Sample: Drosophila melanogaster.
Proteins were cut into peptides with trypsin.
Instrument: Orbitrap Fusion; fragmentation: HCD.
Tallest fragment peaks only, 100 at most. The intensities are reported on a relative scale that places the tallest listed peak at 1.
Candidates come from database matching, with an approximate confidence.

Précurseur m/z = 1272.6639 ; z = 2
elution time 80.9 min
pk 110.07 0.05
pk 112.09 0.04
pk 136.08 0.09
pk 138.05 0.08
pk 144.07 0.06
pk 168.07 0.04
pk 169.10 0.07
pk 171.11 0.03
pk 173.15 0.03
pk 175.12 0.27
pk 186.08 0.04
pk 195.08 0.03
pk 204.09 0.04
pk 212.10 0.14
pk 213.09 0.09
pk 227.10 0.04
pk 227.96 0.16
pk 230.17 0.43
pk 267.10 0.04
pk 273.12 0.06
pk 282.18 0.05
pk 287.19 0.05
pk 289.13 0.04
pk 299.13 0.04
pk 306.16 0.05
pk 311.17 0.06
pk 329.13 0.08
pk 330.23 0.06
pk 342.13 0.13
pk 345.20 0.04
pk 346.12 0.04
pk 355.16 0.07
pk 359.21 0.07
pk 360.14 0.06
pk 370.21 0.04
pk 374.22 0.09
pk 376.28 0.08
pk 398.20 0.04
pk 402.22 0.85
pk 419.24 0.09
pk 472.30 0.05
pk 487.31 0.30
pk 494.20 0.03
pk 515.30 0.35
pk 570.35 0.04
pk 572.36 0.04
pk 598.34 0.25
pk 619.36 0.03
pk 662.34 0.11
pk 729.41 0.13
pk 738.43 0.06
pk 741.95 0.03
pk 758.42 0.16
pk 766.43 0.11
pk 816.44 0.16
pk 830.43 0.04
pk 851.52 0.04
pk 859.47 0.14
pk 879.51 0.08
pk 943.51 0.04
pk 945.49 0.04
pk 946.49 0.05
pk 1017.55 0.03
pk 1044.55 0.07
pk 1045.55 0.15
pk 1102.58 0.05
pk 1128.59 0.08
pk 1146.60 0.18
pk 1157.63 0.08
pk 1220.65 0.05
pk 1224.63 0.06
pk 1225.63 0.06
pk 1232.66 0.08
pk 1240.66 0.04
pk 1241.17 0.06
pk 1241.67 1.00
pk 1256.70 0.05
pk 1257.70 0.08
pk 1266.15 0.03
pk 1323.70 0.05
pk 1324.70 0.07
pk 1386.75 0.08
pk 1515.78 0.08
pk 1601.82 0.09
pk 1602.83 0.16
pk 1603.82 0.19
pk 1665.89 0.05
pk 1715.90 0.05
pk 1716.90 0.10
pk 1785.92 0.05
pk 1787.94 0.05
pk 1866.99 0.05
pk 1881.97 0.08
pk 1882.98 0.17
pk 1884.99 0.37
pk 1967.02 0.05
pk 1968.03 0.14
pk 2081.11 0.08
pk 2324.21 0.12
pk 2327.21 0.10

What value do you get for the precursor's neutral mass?
Applying (m/z − 1.00728) × 2 yields 2543.313 Da.

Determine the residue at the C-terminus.
R, that is, arginine.

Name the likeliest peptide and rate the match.
[TMT6plex]-GDIM[Oxidation]PALSEEVIVESPNVIMR
Confidence: near certain

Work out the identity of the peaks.
112.09  immonium R-17
175.12  y(1)
230.17  tag ion
282.18  int PAL
287.19  b(1)
289.13  y(2)-17
299.13  int SPN
306.16  y(2)
311.17  int PNV
346.12  int SEE
374.22  a(2)
398.20  int SPNV
402.22  b(2)
419.24  y(3)
487.31  a(3)
515.30  b(3)
598.34  b(4)-64
662.34  b(4)
729.41  y(6)
766.43  b(6)-64
816.44  y(7)
830.43  b(6)
879.51  b(7)-64
943.51  b(7)
945.49  y(8)
1044.55  y(9)
1157.63  y(10)
1224.63  b(10)-64
1225.63  b(10)-64 13C
1240.66  parent-64^2
1241.17  parent-64^2 13C
1256.70  y(11)
1323.70  b(11)-64
1324.70  b(11)-64 13C
1601.82  y(14)
1602.83  y(14) 13C
1785.92  y(16)
1882.98  y(17)